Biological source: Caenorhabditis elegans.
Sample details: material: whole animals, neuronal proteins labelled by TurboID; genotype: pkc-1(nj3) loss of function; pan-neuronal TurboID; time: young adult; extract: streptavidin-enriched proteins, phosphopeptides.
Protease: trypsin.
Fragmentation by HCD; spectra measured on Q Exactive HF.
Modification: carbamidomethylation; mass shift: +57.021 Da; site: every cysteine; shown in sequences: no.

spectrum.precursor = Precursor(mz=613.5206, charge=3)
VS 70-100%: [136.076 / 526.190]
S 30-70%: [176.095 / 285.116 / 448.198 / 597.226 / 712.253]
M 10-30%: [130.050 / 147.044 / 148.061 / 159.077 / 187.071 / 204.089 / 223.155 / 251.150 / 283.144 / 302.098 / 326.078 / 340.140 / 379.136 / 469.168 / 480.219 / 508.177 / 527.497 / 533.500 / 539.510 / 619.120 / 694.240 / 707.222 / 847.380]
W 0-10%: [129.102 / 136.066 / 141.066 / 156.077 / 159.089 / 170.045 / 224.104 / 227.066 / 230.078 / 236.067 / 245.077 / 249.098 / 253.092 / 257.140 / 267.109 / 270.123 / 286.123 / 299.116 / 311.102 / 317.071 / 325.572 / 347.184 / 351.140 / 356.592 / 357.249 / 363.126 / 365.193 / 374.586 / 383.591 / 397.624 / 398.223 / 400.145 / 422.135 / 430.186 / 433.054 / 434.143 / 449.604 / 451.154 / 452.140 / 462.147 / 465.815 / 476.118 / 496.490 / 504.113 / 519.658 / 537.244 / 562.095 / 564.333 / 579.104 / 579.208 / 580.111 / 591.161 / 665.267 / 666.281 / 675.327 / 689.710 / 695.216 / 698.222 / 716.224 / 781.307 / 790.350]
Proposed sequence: no confident match